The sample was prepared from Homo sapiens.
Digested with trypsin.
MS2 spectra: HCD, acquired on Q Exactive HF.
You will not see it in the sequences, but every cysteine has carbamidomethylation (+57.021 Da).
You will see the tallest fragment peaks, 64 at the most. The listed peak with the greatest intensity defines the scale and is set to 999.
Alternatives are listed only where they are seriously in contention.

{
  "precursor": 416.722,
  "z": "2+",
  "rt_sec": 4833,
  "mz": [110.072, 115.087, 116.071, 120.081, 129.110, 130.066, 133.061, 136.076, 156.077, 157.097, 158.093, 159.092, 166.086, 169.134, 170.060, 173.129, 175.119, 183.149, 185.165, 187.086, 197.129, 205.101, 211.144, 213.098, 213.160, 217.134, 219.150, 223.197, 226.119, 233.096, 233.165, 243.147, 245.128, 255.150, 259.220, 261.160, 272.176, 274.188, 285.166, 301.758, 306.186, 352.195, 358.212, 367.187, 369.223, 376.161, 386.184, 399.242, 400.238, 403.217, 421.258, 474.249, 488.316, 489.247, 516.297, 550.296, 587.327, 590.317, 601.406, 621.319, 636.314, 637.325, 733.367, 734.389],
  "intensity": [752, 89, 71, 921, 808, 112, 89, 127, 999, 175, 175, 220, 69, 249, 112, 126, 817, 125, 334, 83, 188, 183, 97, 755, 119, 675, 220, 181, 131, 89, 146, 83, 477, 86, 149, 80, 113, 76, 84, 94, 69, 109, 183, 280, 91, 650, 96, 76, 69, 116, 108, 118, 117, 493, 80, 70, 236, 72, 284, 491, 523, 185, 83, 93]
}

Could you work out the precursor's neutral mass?
From (m/z − 1.00728) × 2 we get 831.429 Da.

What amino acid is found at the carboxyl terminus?
H (histidine).

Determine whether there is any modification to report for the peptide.
No, none.

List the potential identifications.
VPFIYGH (prob. 0.99)

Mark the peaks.
110.072  H immonium
120.081  F immonium
136.076  Y immonium
156.077  y1+
169.134  a2+
197.129  b2+
213.098  y2+
233.165  int. FI-CO
245.128  y4++
261.160  int. FI
358.212  int. PFI
367.187  y6++
376.161  y3+
489.247  y4+
636.314  y5+
733.367  y6+